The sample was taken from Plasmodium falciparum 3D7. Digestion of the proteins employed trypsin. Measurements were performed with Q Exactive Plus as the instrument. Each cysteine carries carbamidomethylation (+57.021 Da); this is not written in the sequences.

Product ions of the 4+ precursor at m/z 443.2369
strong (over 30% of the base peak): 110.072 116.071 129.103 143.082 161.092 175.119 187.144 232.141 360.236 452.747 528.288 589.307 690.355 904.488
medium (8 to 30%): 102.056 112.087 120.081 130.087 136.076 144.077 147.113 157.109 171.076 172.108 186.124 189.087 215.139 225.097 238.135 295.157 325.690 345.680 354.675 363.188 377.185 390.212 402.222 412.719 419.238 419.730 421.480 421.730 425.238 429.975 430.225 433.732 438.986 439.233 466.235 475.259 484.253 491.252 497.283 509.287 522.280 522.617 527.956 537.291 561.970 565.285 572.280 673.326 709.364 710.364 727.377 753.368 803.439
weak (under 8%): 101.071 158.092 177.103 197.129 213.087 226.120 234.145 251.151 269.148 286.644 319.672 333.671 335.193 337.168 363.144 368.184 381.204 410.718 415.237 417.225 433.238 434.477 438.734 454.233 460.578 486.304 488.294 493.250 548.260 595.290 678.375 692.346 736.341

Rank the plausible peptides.
#1 STGKQNHITITNDKGR, 99%

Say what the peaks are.
101.07 Imm-Q, 110.07 Imm-H, 112.09 Imm-R-NH3, 157.11 y1-H2O, 158.09 y1-NH3, 161.09 a2, 171.08 b2-H2O, 172.11 y3-NH3++, 175.12 y1, 186.12 int. GK, 187.14 int. IT-CO, 189.09 b2, 197.13 int. IT-H2O, 215.14 int. IT, 232.14 y2, 238.14 y4++, 251.15 int. HI, 286.64 y5-NH3++, 295.16 y5++, 337.17 y6-NH3++, 345.68 y6++, 360.24 y3, 368.18 b7-H2O++, 377.19 b7++, 402.22 y7++, 421.48 y15++++, 421.73 y15++++ 13C, 433.73 b8++, 438.73 p-H2O++++, 438.99 p-NH3++++, 439.23 p-NH3++++ 13C, 452.75 y8++, 475.26 y4, 484.25 b9++, 493.25 int. QNHI, 509.29 y9++, 527.96 y14+++, 528.29 y14+++ 13C, 572.28 y5-NH3, 589.31 y5, 673.33 y6-NH3, 690.36 y6, 736.34 b7-NH3, 753.37 b7, 803.44 y7, 904.49 y8